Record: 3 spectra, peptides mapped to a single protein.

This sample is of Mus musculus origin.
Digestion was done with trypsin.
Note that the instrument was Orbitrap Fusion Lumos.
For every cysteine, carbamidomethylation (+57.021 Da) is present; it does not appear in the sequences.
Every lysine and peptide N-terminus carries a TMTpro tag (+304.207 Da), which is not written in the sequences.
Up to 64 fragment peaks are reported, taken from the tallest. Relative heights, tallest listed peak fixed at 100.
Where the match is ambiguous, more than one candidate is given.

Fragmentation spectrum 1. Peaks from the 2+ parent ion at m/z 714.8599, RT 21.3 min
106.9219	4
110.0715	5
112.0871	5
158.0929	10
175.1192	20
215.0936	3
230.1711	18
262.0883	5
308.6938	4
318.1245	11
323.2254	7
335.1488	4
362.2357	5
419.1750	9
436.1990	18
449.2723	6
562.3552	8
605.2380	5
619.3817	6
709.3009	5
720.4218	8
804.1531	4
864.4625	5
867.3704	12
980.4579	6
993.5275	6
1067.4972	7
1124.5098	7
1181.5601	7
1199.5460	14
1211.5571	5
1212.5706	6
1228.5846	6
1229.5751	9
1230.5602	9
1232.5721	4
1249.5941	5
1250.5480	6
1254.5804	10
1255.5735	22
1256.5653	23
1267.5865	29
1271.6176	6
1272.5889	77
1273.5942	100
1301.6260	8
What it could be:
#1 GSLGTSGETCR, high, 99%
Fragment assignments: 112.0871: imm R-NH3, 158.0929: y1-NH3+, 175.1192: y1+, 318.1245: y2-NH3+, 335.1488: y2+, 362.2357: b1+, 419.1750: y3-NH3+, 436.1990: y3+, 449.2723: b2+, 562.3552: b3+, 605.2380: y5-NH3+, 619.3817: b4+, 709.3009: y6+, 720.4218: b5+, 864.4625: b7+, 867.3704: y8+, 980.4579: y9+, 993.5275: b8+, 1067.4972: y10+, 1254.5804: b10+

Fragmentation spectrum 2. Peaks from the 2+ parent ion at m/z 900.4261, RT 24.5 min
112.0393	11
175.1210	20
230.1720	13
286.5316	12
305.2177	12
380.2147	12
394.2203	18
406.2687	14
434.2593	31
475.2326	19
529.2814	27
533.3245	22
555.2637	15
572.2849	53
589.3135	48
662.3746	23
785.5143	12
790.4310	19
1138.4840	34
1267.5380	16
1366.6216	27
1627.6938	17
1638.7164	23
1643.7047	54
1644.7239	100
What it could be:
#1 EVEQCTCPPGYR, high, 99%
Fragment assignments: 175.1210: y1+, 305.2177: tag ion, 406.2687: a1+, 434.2593: b1+, 475.2326: y4-NH3+, 533.3245: b2+, 572.2849: y5-NH3+, 589.3135: y5+, 662.3746: b3+, 790.4310: b4+, 1138.4840: y9+, 1267.5380: y10+

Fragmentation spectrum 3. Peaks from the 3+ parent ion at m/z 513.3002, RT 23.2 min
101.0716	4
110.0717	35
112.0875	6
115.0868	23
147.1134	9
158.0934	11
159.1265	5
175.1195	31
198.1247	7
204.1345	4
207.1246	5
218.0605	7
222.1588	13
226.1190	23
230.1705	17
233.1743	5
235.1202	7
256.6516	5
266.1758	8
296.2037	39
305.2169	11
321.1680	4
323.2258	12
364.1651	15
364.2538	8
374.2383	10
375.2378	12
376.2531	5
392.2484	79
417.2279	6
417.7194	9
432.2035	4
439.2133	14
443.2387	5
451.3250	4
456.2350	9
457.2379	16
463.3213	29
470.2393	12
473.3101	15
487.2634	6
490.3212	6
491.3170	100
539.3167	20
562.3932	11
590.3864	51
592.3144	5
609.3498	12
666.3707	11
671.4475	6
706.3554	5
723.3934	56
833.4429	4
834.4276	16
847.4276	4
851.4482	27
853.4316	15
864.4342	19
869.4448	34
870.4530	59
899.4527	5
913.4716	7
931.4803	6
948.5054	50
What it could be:
#1 SVVPQGGPHSLR, high, 99%
Fragment assignments: 101.0716: imm Q, 110.0717: imm H, 112.0875: imm R-NH3, 158.0934: y1-NH3+, 175.1195: y1+, 198.1247: internal PQ-CO, 207.1246: internal PH-CO, 226.1190: internal PQ, 235.1202: internal PH, 256.6516: y4++, 305.2169: tag ion, 364.2538: a1+, 375.2378: y3+, 392.2484: b1+, 417.2279: y8-H2O++, 417.7194: y8-NH3++, 463.3213: a2+, 473.3101: b2-H2O+, 491.3170: b2+, 562.3932: a3+, 590.3864: b3+, 609.3498: y5+, 666.3707: y6+, 723.3934: y7+, 833.4429: y8-H2O+, 834.4276: y8-NH3+, 851.4482: y8+, 931.4803: y9-NH3+, 948.5054: y9+

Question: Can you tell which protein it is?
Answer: Basement membrane-specific heparan sulfate proteoglycan core protein (Hspg2, Q05793).